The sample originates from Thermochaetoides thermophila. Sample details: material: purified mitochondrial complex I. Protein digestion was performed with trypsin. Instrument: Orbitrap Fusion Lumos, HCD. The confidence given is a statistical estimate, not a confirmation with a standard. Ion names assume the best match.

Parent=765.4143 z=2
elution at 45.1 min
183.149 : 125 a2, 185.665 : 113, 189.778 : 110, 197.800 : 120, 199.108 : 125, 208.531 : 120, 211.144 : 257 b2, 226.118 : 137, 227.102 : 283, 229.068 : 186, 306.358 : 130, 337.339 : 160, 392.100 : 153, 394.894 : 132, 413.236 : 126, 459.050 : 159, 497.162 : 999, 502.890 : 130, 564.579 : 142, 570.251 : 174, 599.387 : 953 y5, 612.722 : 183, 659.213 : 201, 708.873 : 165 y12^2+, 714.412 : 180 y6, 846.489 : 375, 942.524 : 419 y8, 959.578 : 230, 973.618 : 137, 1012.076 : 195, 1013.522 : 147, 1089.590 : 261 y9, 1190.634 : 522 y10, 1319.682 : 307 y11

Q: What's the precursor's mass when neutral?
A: Subtract 1.00728 from the m/z and multiply the result by 2: 1528.814 Da.

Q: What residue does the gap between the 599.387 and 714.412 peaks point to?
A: They sit 115.025 apart, and that matches aspartate (D) (residue mass 115.027).

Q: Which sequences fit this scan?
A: LPETFEVDPILTR, confident, 99%